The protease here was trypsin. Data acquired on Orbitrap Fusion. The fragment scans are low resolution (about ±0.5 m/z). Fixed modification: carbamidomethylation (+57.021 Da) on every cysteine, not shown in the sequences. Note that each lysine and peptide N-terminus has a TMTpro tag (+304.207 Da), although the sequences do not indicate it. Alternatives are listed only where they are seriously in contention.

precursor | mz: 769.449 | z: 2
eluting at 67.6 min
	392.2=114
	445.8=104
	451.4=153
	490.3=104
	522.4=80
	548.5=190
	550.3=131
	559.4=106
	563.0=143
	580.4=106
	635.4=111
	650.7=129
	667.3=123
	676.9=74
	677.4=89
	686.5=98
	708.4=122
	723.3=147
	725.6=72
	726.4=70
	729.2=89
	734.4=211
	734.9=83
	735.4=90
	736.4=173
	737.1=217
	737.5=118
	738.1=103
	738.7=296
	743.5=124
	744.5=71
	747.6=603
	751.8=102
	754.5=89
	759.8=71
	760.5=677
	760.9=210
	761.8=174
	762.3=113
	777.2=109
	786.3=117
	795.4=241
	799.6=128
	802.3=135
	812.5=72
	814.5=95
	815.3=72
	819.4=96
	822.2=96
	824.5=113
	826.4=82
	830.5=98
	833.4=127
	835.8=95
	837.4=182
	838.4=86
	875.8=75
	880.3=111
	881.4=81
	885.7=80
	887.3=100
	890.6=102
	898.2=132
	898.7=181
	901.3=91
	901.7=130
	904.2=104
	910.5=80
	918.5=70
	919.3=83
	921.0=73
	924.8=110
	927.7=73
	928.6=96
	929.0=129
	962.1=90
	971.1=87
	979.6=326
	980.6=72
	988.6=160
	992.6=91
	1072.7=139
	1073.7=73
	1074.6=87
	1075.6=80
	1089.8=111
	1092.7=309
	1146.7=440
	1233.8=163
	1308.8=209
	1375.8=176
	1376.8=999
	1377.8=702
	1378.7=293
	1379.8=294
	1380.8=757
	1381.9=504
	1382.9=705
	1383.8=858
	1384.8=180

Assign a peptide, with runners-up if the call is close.
SGTSASLAITGLR [99%]

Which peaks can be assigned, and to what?
392.2  b1
451.4  y9(2+)
522.4  a3
550.3  b3
559.4  y5
708.4  b5
725.6  y7-H2O
743.5  y7
744.5  y7 isotope
760.5  prec-H2O(2+)
795.4  b6
812.5  y8-H2O
830.5  y8
890.6  b7-H2O
901.7  y9
979.6  b8
980.6  b8 isotope
988.6  y10
1074.6  b9-H2O
1089.8  y11
1092.7  b9
1146.7  y12

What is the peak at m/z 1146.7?
m/z 1146.7, ion y12, the last 12 residues (GTSASLAITGLR), charge 1+.

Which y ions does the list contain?
y5, y7, y8, y9, y10, y11 and y12.